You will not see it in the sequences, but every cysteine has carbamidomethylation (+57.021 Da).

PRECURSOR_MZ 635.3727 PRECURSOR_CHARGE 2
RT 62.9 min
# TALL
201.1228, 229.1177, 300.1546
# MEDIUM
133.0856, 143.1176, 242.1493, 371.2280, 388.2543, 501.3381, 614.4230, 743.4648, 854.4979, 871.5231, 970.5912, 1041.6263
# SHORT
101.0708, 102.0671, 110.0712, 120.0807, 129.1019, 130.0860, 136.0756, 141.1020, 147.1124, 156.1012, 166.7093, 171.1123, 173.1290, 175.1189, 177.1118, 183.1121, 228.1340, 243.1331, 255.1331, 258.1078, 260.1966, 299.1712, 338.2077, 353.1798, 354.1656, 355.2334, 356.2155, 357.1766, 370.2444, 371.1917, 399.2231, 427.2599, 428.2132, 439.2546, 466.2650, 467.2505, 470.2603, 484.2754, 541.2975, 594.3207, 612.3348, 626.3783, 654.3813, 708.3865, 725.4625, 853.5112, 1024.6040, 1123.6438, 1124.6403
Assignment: DIAVQELLQLK (99%)
Modified residues: none
Chemical formula: C57H100N14O18
Error: -2.5 ppm
Source protein: Bifunctional glutamate/proline--tRNA ligase (EPRS1, P07814)
Location: 929-939
Species: Homo sapiens
Residues whose order the peaks leave open: D1-I2
Fragment ions:
| m/z | ion |
|---|---|
| 101.0708 | Q immonium |
| 129.1019 | y1-H2O |
| 130.0860 | y1-NH3 |
| 143.1176 | int(AV-CO) |
| 147.1124 | y1 |
| 171.1123 | int(AV) |
| 201.1228 | a2 |
| 228.1340 | int(VQ) |
| 229.1177 | b2 |
| 242.1493 | int(LQ) |
| 243.1331 | int(EL) |
| 258.1078 | int(QE) |
| 260.1966 | y2 |
| 299.1712 | int(AVQ) |
| 300.1546 | b3 |
| 338.2077 | int(ELL-H2O) |
| 353.1798 | int(QEL-H2O) |
| 355.2334 | int(LLQ) |
| 356.2155 | int(ELL) |
| 357.1766 | int(VQE) |
| 370.2444 | y3-H2O |
| 371.1917 | int(QEL) |
| 371.2280 | y3-NH3 |
| 388.2543 | y3 |
| 399.2231 | b4 |
| 427.2599 | y7-H2O++ |
| 428.2132 | int(AVQE) |
| 470.2603 | int(VQEL) |
| 484.2754 | int(QELL) |
| 501.3381 | y4 |
| 614.4230 | y5 |
| 743.4648 | y6 |
| 853.5112 | y7-H2O |
| 854.4979 | y7-NH3 |
| 871.5231 | y7 |
| 970.5912 | y8 |
| 1024.6040 | y9-NH3 |
| 1041.6263 | y9 |
| 1123.6438 | b10 |
| 1124.6403 | b10 13C |

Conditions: The sample was taken from Homo sapiens. Experimental condition: clinical group: histologically normal; time: adult; material: liver; extract: basic reversed-phase peptide fractionation; method: basic reversed-phase fractionation, LTQ Orbitrap Velos; fraction: 18. Tandem mass spectra were obtained by HCD.